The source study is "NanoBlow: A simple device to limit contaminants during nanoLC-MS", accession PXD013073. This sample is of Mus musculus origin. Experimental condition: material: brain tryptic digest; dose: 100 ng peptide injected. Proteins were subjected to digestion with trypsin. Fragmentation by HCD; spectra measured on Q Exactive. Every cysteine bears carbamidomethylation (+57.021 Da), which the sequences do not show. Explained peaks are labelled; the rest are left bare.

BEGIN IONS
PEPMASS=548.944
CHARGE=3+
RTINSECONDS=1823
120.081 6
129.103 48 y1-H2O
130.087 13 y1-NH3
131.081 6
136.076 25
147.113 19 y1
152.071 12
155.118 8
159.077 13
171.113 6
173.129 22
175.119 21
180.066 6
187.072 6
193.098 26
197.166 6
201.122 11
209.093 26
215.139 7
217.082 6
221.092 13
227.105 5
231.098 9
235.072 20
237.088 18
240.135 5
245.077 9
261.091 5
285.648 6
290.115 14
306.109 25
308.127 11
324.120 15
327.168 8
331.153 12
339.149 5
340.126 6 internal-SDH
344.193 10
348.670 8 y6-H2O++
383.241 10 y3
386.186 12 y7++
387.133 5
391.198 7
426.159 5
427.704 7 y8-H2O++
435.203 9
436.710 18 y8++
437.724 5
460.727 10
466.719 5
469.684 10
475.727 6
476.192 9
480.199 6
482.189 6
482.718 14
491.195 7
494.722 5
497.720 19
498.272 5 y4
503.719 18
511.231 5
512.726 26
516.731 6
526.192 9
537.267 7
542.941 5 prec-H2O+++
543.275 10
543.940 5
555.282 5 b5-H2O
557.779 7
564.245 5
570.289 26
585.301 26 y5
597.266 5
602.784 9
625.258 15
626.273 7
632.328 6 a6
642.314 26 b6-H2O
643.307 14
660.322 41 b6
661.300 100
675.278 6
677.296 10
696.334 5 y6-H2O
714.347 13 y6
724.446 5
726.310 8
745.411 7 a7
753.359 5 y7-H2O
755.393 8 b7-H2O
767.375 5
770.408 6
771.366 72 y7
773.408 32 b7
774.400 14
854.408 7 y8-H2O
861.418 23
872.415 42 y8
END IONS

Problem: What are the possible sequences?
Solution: KIDESSLTGESDHVK (very strong)